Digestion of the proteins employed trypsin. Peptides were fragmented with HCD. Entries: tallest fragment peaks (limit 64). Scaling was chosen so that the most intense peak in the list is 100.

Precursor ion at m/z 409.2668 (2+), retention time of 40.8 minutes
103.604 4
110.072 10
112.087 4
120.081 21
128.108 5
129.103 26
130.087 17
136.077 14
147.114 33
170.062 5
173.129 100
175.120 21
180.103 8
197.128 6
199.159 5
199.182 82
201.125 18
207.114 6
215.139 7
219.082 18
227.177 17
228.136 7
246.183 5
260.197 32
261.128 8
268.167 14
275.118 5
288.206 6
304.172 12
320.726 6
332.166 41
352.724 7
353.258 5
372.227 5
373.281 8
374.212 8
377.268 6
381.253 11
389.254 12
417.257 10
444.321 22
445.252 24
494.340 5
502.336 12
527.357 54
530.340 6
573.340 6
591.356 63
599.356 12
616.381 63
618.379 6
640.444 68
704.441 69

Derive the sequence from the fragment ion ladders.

The neutral mass is 816.519 Da for the 2+ precursor at m/z 409.2668.

y-ion series, C-terminus onward, starting at 19.018 (water plus a proton):
y1 147.114: +128.096 = K
y2 260.197: +113.083 = L/I
y3 373.281: +113.084 = L/I
y4 444.321: +71.040 = A
y5 591.356: +147.035 = M(+15.99)
y6 704.441: +113.085 = L/I
Step from the last y ion to MH+: 113.09 = L/I

b series, reading in from the N-terminus, initial value a proton (1.007):
b2 227.177: +226.170 = a gap consistent with L/I + L/I
b3 374.212: +147.035 = M(+15.99)
b4 445.252: +71.040 = A
Taking water and the last b ion from MH+ leaves 354.26 = a stretch that the mass alone does not identify

The matching peptide is ILM[Oxidation]ALLK; 816.514 Da is its calculated mass. Note that the steps do not separate L from I.

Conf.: 99%
Marked peaks:
m/z 129.103: y1-H2O+
m/z 130.087: y1-NH3+
m/z 147.114: y1+
m/z 199.182: a2+
m/z 227.177: b2+
m/z 260.197: y2+
m/z 320.726: y6-CH4SO++
m/z 332.166: int(LM[Oxidation]A)
m/z 352.724: y6++
m/z 373.281: y3+
m/z 374.212: b3+
m/z 377.268: precursor-CH4SO++
m/z 381.253: b4-CH4SO+
m/z 417.257: a4+
m/z 444.321: y4+
m/z 445.252: b4+
m/z 494.340: b5-CH4SO+
m/z 527.357: y5-CH4SO+
m/z 591.356: y5+
m/z 640.444: y6-CH4SO+
m/z 704.441: y6+